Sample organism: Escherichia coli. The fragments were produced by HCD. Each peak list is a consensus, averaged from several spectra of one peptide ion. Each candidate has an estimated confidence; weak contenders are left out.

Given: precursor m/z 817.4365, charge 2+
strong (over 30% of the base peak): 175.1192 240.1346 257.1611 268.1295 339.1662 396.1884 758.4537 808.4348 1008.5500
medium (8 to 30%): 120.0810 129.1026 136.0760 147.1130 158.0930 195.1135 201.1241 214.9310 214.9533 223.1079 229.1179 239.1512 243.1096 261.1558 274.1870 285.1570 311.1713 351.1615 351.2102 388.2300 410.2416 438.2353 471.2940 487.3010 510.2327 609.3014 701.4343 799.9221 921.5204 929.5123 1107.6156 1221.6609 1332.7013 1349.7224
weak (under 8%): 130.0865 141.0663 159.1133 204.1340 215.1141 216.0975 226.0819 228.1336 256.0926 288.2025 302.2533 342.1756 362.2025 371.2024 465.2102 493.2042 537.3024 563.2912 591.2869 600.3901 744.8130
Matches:
* (cam)-QVQNVSYGTIVNVR 99%
Molecular formula: C70H116N22O23; Backbone bonds with an ion: 12 of 13; Species: Escherichia coli
What each peak is: [(1008.5500, "y9"), (268.1295, "b2-NH3"), (257.1611, "a2"), (758.4537, "y7"), (175.1192, "y1"), (396.1884, "b3-NH3"), (808.4348, "prec-H2O²⁺"), (1349.7224, "y12"), (510.2327, "b4-NH3"), (1221.6609, "y11"), (921.5204, "y8"), (243.1096, "internal QN"), (609.3014, "b5-NH3"), (1107.6156, "y10"), (285.1570, "b2"), (136.0760, "imm Y"), (388.2300, "y3"), (487.3010, "y4"), (158.0930, "a1"), (1332.7013, "y12-NH3"), (701.4343, "y6"), (274.1870, "y2"), (342.1756, "internal VQN"), (600.3901, "y5"), (215.1141, "internal QN-CO"), (228.1336, "internal VQ"), (371.2024, "y3-NH3")]